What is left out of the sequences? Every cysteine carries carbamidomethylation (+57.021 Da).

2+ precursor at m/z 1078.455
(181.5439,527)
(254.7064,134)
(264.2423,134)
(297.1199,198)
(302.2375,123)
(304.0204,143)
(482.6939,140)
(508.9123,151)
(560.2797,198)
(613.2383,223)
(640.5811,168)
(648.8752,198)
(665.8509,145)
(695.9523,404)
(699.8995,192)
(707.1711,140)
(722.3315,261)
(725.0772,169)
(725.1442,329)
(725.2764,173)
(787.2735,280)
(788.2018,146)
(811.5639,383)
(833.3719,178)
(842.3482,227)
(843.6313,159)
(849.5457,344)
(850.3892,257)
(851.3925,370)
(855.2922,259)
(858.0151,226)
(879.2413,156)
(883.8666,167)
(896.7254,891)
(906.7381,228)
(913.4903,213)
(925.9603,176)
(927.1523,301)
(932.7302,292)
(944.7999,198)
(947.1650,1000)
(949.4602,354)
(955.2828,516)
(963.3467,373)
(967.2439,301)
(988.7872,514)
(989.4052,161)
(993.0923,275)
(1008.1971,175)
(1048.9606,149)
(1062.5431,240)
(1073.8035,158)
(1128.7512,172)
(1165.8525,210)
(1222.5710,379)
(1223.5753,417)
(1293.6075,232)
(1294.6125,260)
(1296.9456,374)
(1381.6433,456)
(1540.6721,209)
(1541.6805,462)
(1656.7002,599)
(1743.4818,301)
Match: EGQWDCSACLVQNEGSSTK (strong, 90%)
Formula: C86H134N26O35S2 | Calculated mass: 2154.8946 Da | Explained intensity: 16% | Measured neutral mass: 2154.895 Da
What each peak is: {"297.1199": "b_3-H2O", "722.3315": "y_7", "850.3892": "y_8", "949.4602": "y_9", "1062.5431": "y_10", "1222.5710": "y_11", "1223.5753": "y_11 iso1", "1293.6075": "y_12", "1294.6125": "y_12 iso1", "1540.6721": "y_14"}

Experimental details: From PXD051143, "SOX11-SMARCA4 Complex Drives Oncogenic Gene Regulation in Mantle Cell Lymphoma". Taxon: Homo sapiens. Recorded for this sample: strain: JVM2; material: nuclear protein extract; genotype: BioID2 only (control); treatment: doxycycline 0.1 ug/mL and biotin 50 uM; time: 24 h; extract: streptavidin pull-down of biotinylated proteins. The sample was digested using trypsin. Peptides were fragmented with HCD and the spectra were recorded on Orbitrap Fusion Lumos.